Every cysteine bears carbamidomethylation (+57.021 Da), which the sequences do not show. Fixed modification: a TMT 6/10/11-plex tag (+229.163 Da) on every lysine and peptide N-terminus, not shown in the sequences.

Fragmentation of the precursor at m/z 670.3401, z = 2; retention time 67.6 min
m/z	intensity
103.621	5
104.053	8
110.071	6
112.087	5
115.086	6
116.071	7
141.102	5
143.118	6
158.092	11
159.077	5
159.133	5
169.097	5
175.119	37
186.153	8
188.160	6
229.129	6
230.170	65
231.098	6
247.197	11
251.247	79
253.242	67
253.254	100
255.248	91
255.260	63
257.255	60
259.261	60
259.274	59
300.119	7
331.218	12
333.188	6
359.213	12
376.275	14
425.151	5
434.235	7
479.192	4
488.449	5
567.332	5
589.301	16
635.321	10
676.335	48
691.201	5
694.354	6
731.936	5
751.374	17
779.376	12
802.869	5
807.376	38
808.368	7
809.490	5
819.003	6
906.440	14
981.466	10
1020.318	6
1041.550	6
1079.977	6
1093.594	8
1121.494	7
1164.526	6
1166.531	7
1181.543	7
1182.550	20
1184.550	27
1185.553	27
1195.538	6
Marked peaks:
y1+ +R	175.119
y3+ +SA	333.188
y4+ +T	434.235
y7+ +SMV	751.374
y9+ +TE	981.466
b1+ +E	359.213
b3+ +TE	589.301
b4+ +S	676.335
b5+ +M	807.376
b6+ +V	906.440
y1-NH3+	158.092
y2-NH3+	229.129
a1+	331.218
a5+	779.376
immonium M	104.053
immonium R-NH3	112.087
whole tag	230.170
Call: ETESMVTSAR (near certain, 99%)
Modified residues: only the fixed ones
Chemical formula: C51[13C]4H95N14[15N]O21S
Calculated monoisotopic mass: 1338.6652 Da
Precursor error: +0.3 ppm
Matched intensity: 27%
Bond coverage: 7 of 9
Taxon: Mytilus galloprovincialis
Order not fixed by the main ion series: T2-E3, S8-A9

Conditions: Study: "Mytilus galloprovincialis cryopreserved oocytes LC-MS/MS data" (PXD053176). The sample was sourced from Mytilus galloprovincialis. Recorded for this sample: material: oocytes; multiplexed conditions: seawater control, DMSO 1.5 M, ethylene glycol 1.5 M, each cryoprotectant with flash freezing or monitored slow freezing; fraction: 1. Enzyme: trypsin. The instrument was LTQ Orbitrap Elite.